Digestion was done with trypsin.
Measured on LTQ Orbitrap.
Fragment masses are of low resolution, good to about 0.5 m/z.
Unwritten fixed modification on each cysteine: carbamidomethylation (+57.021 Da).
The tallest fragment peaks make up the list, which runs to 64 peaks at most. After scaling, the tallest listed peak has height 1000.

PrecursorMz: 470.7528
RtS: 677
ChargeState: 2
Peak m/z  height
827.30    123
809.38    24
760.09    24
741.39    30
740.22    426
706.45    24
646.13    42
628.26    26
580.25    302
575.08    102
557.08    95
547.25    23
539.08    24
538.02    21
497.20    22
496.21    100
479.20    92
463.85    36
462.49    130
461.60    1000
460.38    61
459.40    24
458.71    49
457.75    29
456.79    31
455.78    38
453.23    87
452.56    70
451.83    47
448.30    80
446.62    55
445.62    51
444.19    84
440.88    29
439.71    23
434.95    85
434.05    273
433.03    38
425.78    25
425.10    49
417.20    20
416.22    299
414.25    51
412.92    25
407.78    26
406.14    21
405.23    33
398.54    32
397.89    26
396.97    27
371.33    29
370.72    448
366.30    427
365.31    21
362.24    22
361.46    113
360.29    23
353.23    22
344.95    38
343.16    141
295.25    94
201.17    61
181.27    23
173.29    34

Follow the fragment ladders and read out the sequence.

The precursor has m/z 470.7528 and charge 2+, which gives a neutral mass of 939.491 Da.

The y ions, taken from the C-terminus, build up from water plus a proton (19.018):
y 181.27: +162.25 = a gap of unknown composition
y 295.25: +113.98 = N
y 366.30: +71.05 = A
y 479.20: +112.90 = L/I
y 580.25: +101.05 = T
y 740.22: +159.97 = C(+57.02)
y 827.30: +87.08 = S
How far from the last y ion to MH+? 113.20 = L/I

b ions, from the N-terminus, starting at a proton (1.007):
b2 201.17: +200.16 = a mass that would fit A + E, or L/I + S, or T + V
b 575.08: +373.91 = a gap of unknown composition
MH+ minus water minus the last b ion: 347.41 = a gap of unknown composition

Putting the steps together: LSCTLAN[gap 162.25]. This is not a full sequence. I and L are not distinguished.

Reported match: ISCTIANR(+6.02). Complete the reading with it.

162.25 Da is R(+6.02), whose residues add up to 162.121.
Whole peptide: calculated 939.490 Da, measured 939.491.

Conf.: confident
Peaks accounted for: 181.27 (y1), 201.17 (b2), 295.25 (y2), 343.16 (b3-18), 366.30 (y3), 370.72 (y6^2), 444.19 (b4-18), 461.60 (p-18^2), 479.20 (y4), 557.08 (b5-18), 575.08 (b5), 580.25 (y5), 628.26 (b6-18), 740.22 (y6), 741.39 (y6 13C), 809.38 (y7-18), 827.30 (y7)